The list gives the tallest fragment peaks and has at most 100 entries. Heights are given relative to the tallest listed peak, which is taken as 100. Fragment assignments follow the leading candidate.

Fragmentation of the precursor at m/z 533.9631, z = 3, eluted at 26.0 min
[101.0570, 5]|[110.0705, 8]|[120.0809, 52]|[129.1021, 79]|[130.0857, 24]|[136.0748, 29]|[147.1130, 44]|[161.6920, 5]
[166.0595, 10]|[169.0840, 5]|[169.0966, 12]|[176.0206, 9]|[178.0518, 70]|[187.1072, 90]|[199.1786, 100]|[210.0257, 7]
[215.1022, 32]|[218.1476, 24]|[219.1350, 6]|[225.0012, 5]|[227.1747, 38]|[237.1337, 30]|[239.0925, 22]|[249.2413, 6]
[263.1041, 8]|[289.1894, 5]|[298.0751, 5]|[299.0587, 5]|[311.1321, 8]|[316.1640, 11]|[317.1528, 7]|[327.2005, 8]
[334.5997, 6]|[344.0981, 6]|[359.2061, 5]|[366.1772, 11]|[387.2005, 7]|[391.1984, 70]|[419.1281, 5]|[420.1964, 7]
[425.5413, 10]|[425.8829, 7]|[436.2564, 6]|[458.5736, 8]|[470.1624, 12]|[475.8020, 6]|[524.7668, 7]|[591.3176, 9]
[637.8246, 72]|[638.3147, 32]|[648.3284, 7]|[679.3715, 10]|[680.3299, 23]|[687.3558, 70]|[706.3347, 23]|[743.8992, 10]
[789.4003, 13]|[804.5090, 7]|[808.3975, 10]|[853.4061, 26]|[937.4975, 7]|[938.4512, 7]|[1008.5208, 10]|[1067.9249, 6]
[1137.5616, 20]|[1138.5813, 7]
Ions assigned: 147.1130 y1, 218.1476 y2, 289.1894 y3, 436.2564 y4, 680.3299 y6, 1008.5208 y9, 1137.5616 y10, 637.8246 y11(2+), 687.3558 y12(2+), 458.5736 y12(3+), 743.8992 y13(2+), 227.1747 b2, 679.3715 b6, 129.1021 y1-H2O, 130.0857 y1-NH3, 199.1786 a2, 366.1772 VHE internal, 110.0705 Imm-H, 120.0809 Imm-F
Ranked matches:
  LIVHESIKDEFAAK 0.99
Mods: none
Chemical formula: C73H118N18O22
Precursor mass error: +0.4 ppm
Protein match: Succinate-semialdehyde dehydrogenase [NADP(+)] (gabD, P94428)
Position in protein: 272-285
Organism: Bacillus subtilis
Precursor neutral mass: 1598.867 Da

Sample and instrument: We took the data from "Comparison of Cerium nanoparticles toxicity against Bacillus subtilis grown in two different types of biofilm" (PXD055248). Sample source (organism): Bacillus subtilis. Experimental condition: strain: NCIB3610. The digesting enzyme was trypsin. Analysis was carried out on Q Exactive.